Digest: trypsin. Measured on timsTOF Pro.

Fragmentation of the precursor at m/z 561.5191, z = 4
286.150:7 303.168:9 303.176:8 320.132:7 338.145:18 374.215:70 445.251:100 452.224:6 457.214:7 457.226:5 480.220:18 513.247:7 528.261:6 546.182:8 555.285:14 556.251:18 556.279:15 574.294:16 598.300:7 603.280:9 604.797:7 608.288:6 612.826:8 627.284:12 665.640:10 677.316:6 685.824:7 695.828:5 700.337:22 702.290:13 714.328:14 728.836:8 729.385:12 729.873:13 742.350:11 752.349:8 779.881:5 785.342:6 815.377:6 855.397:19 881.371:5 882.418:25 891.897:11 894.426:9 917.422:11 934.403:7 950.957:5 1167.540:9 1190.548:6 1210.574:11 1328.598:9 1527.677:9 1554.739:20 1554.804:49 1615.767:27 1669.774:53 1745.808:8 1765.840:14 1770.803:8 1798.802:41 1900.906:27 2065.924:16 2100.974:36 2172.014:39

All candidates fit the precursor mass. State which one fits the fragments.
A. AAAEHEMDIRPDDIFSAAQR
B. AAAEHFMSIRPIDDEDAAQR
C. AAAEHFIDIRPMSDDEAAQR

Candidate C. Matched ions (b and y): 11 for A, 13 for B and 17 for C.

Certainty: confident
Ion assignments: y_2-NH3 286.150, y_2 303.176, int AEH 338.145, y_3 374.215, y_4 445.251, a_5 452.224, b_5 480.220, int HFID 513.247, y_5-H2O 556.279, y_5 574.294, b_6 627.284, y_17+++ 677.316, y_12-H2O++ 685.824, y_13++ 752.349, b_8 855.397, y_15++ 882.418, y_16++ 950.957, b_14 1554.739, b_15 1669.774, y_15-H2O 1745.808, a_16 1770.803, b_16 1798.802, y_16 1900.906, y_18 2100.974, y_19 2172.014